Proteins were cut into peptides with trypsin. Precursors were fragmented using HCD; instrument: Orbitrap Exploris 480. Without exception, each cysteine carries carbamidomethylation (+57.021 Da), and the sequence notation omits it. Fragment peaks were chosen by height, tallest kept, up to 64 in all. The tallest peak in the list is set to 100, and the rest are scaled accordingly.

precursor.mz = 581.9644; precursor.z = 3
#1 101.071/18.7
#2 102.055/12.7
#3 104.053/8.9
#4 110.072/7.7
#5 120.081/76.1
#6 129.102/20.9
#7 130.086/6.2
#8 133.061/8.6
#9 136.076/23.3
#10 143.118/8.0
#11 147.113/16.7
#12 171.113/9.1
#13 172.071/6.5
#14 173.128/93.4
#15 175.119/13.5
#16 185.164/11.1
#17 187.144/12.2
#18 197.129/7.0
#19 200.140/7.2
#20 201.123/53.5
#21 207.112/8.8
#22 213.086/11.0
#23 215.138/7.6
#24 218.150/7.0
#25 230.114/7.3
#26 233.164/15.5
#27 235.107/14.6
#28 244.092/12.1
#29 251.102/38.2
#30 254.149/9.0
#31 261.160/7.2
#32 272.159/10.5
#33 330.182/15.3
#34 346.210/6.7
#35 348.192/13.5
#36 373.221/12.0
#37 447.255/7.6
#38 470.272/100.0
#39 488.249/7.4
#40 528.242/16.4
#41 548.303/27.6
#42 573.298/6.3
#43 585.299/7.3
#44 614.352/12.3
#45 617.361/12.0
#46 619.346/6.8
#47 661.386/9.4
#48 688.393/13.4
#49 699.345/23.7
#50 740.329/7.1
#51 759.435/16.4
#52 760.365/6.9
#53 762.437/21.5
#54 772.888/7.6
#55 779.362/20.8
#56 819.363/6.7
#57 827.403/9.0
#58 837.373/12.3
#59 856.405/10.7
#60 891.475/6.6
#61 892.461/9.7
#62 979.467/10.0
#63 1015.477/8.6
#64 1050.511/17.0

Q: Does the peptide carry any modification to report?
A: None to report.

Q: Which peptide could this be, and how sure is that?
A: DQGNLPDLETLTASAAK
Conf.: 0.99

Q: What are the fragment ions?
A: 101.07 is immonium Q, 102.06 is immonium E, 129.10 is y1-H2O, 130.09 is y1-NH3, 147.11 is y1, 200.14 is y2-H2O, 201.12 is y2-NH3, 218.15 is y2, 244.09 is b2, 272.16 is y3-NH3, 447.26 is y5, 528.24 is b5, 548.30 is y6, 661.39 is y7, 762.44 is y8, 891.48 is y9

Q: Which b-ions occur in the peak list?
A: b2 and b5.